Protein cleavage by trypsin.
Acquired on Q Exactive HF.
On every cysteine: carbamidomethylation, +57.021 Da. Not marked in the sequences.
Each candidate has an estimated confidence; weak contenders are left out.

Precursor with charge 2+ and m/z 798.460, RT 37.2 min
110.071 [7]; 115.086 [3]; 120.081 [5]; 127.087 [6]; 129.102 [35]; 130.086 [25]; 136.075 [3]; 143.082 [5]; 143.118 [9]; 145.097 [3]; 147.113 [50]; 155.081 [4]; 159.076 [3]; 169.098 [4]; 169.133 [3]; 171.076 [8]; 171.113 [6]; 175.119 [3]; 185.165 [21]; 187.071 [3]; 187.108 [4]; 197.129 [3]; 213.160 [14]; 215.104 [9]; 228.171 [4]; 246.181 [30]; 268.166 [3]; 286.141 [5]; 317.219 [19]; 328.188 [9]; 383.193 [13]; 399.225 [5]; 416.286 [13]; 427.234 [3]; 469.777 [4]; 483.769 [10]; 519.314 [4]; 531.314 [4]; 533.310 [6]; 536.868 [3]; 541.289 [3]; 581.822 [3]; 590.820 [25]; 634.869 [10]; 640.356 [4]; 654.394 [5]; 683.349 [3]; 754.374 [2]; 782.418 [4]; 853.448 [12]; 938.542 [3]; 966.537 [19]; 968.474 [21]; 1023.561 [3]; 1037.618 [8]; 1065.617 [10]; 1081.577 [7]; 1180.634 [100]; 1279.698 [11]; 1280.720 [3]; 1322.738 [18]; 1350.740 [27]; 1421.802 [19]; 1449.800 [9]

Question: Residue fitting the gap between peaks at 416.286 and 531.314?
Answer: Observed difference: 115.028. Matching residue: aspartate (D). Residue mass: 115.027.

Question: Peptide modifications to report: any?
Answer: None.

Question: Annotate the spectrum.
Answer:
* 129.102 = y1-H2O
* 130.086 = y1-NH3
* 143.118 = AV-CO internal
* 147.113 = y1
* 159.076 = DA-CO internal
* 169.098 = PA internal
* 171.113 = AV internal
* 185.165 = a2
* 187.071 = DA internal
* 187.108 = VD-CO internal
* 213.160 = b2
* 215.104 = VD internal
* 228.171 = y2-H2O
* 246.181 = y2
* 268.166 = PAV internal
* 286.141 = DAV internal
* 317.219 = y3
* 328.188 = b3
* 383.193 = PAVD internal
* 399.225 = b4
* 416.286 = y4
* 483.769 = b10++
* 531.314 = y5
* 533.310 = b11++
* 581.822 = b12-H2O++
* 590.820 = b12++
* 634.869 = y13++
* 640.356 = b13++
* 654.394 = b6
* 938.542 = a10
* 966.537 = b10
* 1037.618 = a11
* 1065.617 = b11
* 1180.634 = b12
* 1279.698 = b13
* 1322.738 = a14
* 1350.740 = b14
* 1449.800 = b15

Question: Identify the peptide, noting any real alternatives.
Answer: VLDAVRGSPAVDVAVK - very high, 99%